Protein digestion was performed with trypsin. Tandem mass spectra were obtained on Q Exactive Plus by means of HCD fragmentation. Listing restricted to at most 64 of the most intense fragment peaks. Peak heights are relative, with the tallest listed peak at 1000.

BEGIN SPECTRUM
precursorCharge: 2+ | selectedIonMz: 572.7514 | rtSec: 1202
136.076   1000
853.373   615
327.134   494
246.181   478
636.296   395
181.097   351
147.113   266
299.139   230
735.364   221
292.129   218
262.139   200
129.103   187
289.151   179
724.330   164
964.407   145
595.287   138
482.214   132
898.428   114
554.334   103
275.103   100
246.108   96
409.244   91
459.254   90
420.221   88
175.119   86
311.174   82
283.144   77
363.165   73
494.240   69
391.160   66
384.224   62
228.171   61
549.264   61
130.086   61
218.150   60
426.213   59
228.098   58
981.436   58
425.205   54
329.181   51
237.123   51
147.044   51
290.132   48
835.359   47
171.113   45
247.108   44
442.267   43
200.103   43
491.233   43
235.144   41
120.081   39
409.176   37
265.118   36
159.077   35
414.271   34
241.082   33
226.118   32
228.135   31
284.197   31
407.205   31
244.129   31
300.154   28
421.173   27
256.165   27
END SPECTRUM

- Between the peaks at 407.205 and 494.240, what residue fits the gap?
  A gap of 87.035 fits serine (S), residue mass 87.032.

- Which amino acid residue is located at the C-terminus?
  R = arginine.

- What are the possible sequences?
  YQEETSTMR
Assignment confidence: 0.99
Other possibilities: n/a

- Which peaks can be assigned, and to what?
  136.08: Y immonium, 175.12: y1, 275.10: b2-NH3, 292.13: b2, 407.21: y3, 421.17: b3, 482.21: y8-H2O(2+), 494.24: y4, 595.29: y5, 724.33: y6, 835.36: y7-H2O, 853.37: y7, 964.41: y8-NH3, 981.44: y8
Probably co-isolated: SGTYVSEGTSR, charge 2, m/z 572.27; its peaks: 246.11: b3, 420.22: y4, 549.26: y5, 636.30: y6, 735.36: y7, 898.43: y8